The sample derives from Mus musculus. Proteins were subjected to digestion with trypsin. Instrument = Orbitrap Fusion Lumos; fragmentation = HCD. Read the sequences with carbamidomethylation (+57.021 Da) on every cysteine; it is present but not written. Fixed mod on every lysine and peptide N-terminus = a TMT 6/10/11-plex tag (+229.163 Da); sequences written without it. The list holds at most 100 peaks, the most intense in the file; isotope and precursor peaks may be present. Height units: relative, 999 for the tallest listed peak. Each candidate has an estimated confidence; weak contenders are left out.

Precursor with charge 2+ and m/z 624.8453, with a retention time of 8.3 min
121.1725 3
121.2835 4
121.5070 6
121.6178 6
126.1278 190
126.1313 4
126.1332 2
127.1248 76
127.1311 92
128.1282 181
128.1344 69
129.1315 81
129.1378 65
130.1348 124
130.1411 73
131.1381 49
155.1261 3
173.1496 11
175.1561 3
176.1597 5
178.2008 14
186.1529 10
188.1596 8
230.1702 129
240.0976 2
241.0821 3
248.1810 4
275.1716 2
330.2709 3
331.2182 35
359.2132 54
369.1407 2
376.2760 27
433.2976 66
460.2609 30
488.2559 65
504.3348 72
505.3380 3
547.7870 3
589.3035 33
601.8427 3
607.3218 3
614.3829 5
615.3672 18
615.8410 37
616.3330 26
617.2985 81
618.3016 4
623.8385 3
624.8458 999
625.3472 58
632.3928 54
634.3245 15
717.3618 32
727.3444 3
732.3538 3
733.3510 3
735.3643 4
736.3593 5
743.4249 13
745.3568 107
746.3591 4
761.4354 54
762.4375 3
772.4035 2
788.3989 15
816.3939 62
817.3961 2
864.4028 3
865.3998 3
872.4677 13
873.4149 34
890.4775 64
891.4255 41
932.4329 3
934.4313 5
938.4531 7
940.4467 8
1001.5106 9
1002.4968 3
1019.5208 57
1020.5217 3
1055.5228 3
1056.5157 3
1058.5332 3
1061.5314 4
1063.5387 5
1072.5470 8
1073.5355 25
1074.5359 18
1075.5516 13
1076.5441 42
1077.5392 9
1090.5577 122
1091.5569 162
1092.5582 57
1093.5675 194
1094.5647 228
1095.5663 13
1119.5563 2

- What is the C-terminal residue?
  Lysine, K.

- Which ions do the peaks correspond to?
  126.1278 → reporter
126.1313 → reporter
126.1332 → reporter
127.1248 → reporter
127.1311 → reporter
128.1282 → reporter
128.1344 → reporter
129.1315 → reporter
129.1378 → reporter
130.1348 → reporter
130.1411 → reporter
131.1381 → reporter
230.1702 → whole tag
331.2182 → a1
359.2132 → b1
376.2760 → y1
433.2976 → y2
460.2609 → a2
488.2559 → b2
504.3348 → y3
505.3380 → y3 isotope
589.3035 → a3
614.3829 → y4-H2O
615.3672 → y4-NH3
615.8410 → prec-H2O²⁺
616.3330 → prec-NH3²⁺
617.2985 → b3
618.3016 → b3 isotope
624.8458 → prec²⁺
625.3472 → prec²⁺ isotope
632.3928 → y4
717.3618 → a4
727.3444 → b4-H2O
743.4249 → y5-H2O
745.3568 → b4
746.3591 → b4 isotope
761.4354 → y5
762.4375 → y5 isotope
788.3989 → a5
816.3939 → b5
817.3961 → b5 isotope
872.4677 → y6-H2O
873.4149 → b6
890.4775 → y6

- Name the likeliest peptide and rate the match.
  {"EEEQAGK": 0.99}

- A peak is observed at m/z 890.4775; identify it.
  The m/z 890.4775 peak is y6, meaning the last 6 residues (EEQAGK), charge 1+.